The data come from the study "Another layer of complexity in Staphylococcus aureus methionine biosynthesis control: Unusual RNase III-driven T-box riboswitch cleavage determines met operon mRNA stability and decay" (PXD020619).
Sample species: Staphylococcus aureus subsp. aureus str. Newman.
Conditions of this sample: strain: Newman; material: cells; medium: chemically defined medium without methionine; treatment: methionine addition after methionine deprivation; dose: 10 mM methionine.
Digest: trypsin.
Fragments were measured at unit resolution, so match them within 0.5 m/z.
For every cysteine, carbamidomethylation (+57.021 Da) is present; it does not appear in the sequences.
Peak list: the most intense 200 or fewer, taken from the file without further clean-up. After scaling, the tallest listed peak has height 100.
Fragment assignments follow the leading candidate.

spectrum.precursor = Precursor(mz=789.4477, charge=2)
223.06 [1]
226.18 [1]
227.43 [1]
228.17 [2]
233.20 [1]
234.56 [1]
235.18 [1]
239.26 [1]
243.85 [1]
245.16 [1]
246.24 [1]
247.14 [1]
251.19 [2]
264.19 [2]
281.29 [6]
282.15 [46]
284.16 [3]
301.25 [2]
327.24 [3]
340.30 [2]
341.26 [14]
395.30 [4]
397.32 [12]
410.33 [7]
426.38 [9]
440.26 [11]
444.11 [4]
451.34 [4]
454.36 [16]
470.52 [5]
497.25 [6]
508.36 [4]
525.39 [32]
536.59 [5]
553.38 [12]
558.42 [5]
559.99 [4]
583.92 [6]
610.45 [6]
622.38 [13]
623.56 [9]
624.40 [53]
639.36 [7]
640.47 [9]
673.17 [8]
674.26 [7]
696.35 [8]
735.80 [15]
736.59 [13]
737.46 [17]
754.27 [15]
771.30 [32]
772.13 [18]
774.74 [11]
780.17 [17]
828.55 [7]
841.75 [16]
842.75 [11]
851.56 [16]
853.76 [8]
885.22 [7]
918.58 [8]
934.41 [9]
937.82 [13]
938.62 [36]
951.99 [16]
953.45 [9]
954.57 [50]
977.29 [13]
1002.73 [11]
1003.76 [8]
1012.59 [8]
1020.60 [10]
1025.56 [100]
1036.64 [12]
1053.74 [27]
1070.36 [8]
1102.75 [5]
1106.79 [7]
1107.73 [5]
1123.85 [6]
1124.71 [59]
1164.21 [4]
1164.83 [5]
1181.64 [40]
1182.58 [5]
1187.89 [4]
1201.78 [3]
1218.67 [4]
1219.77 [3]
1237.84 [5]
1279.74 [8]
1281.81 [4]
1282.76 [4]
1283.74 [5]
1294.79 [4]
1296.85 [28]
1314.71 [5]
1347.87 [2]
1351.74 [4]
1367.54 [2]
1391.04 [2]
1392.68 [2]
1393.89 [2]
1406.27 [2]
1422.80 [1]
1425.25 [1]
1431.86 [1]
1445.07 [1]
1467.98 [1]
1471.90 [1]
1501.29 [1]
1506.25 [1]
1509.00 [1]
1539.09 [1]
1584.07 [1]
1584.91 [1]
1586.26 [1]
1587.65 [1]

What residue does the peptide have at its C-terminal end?
Arginine [R].

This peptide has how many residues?
14 amino acid residues.

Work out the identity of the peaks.
y2 +PR(+10.01)	282.15
y3 +D	397.32
y4 +Q	525.39
y5 +V	624.40
y6 +I	737.46
y7 +N	851.56
y8 +S	938.62
y9 +S	1025.56
y10 +V	1124.71
y11 +I	1237.84
y12 +N	1351.74
b3 +ILN	341.26
b4 +I	454.36
b5 +V	553.38
b6 +S	640.47
b8 +SN	841.75
b9 +I	954.57
b10 +V	1053.74
b11 +Q	1181.64
b12 +D	1296.85
y4-NH3	508.36
y10-H2O	1106.79
b5-NH3	536.59
b6-H2O	622.38
b10-NH3	1036.64
b11-NH3	1164.83
b12-NH3	1279.74
a4 or y7^2	426.38
b11+i	1182.58

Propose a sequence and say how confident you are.
ILNIVSSNIVQDPR(+10.01)
Estimated confidence: confident, 99%

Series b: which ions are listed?
b3, b4, b5, b6, b8, b9, b10, b11 and b12.

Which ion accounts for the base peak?
The ion observed at m/z 1025.56 is y9. It represents the last 9 residues (SSNIVQDPR), charge 1+.